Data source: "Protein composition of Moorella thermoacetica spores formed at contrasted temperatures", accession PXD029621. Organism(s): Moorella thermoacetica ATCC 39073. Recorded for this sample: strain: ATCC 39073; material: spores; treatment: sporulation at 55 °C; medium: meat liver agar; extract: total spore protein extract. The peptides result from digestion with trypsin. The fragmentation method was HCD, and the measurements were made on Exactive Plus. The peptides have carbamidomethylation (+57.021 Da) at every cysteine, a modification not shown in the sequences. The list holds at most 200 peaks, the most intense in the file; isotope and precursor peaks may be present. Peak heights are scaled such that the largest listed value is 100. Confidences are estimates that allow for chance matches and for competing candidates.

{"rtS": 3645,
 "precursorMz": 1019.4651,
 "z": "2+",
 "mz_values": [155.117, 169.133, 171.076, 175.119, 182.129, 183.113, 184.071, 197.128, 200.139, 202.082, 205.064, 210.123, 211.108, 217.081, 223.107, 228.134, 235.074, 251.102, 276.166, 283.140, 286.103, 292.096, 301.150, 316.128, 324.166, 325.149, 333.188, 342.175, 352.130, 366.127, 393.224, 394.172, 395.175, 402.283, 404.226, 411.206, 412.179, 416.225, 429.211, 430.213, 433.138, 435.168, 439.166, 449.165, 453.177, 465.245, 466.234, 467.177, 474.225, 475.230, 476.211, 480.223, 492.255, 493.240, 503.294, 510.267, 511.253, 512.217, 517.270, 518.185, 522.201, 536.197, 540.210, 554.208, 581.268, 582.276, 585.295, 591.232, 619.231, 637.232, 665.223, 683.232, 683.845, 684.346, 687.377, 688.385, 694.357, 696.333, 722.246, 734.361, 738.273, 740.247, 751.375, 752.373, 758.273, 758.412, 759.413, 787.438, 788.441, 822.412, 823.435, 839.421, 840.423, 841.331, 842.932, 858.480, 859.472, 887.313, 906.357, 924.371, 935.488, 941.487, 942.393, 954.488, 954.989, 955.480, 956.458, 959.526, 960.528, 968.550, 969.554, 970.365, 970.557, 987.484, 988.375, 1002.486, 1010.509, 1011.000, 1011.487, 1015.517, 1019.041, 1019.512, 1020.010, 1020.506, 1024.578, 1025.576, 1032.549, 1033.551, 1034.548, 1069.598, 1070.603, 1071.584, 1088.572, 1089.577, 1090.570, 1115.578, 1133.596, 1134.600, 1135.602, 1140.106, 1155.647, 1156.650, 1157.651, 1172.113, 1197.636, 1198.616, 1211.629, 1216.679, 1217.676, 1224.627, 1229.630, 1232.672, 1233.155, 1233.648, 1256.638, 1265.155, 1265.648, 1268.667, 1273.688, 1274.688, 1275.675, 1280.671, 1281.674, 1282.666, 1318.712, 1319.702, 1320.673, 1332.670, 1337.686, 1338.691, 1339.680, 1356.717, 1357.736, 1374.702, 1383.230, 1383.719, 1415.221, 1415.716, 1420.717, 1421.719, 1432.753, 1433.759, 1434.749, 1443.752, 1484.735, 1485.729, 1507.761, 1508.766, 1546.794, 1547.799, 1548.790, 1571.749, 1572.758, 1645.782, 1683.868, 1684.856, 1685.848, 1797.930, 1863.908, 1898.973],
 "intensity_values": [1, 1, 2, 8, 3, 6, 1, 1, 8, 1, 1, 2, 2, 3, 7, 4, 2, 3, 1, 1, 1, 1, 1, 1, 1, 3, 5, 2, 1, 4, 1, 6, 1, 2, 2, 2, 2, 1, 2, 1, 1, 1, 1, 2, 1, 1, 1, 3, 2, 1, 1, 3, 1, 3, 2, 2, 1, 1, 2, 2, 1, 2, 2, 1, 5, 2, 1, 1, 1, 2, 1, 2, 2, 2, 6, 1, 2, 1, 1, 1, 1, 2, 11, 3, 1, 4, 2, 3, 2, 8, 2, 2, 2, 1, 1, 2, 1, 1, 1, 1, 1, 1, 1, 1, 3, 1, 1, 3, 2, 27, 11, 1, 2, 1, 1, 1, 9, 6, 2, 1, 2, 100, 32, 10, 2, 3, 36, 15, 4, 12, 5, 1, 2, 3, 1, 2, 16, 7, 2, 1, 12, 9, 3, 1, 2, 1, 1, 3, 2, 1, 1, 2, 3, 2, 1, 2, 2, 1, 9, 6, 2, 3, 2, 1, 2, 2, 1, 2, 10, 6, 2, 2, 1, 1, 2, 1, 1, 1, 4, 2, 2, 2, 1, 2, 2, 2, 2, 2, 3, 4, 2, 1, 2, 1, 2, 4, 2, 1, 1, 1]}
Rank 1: SYDTSM[+15.9949]GFTPLAGLTM[+15.9949]GTR - 99%
Modified residues: oxidation on M6 and oxidation on M16; Chemical formula: C86H136N22O31S2; Matched intensity: 41%; Bond coverage: 17 of 18; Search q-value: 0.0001; Precursor neutral mass: 2036.916 Da
Fragment ions:
y(1): 175.119
a(2): 223.107
b(2): 251.102
y(2): 276.166
internal SM[+15.9949]G: 292.096
y(3): 333.188
internal M[+15.9949]GF: 352.130
b(3): 366.127
y(4)-CH4SO: 416.225
internal SM[+15.9949]GF: 439.166
b(4)-H2O: 449.165
internal M[+15.9949]GFT: 453.177
b(4): 467.177
y(4): 480.223
y(5)-CH4SO: 517.270
b(5)-H2O: 536.197
b(5): 554.208
y(5): 581.268
y(5) isotope: 582.276
b(6)-H2O: 683.232
y(7)-CH4SO: 687.377
y(7)-CH4SO isotope: 688.385
y(6): 694.357
b(7)-H2O: 740.247
y(7): 751.375
y(7) isotope: 752.373
y(8)-CH4SO: 758.412
y(8)-CH4SO isotope: 759.413
y(8): 822.412
b(8)-CH4SO: 841.331
y(9): 935.488
y(10)-CH4SO: 968.550
y(10)-CH4SO isotope: 969.554
y(10)-CH4SO 2nd isotope: 970.557
b(9)-H2O: 988.375
y(10)-NH3: 1015.517
y(10): 1032.549
y(10) isotope: 1033.551
y(10) 2nd isotope: 1034.548
y(11)-CH4SO: 1069.598
y(11)-CH4SO isotope: 1070.603
y(11)-H2O: 1115.578
y(11): 1133.596
y(11) isotope: 1134.600
y(11) 2nd isotope: 1135.602
y(13)-CH4SO: 1273.688
y(13)-CH4SO isotope: 1274.688
y(12): 1280.671
y(12) isotope: 1281.674
y(13): 1337.686
y(13) isotope: 1338.691
y(14)-CH4SO: 1420.717
y(14)-CH4SO isotope: 1421.719
y(15)-CH4SO: 1507.761
y(15)-CH4SO isotope: 1508.766
y(15): 1571.749
y(15) isotope: 1572.758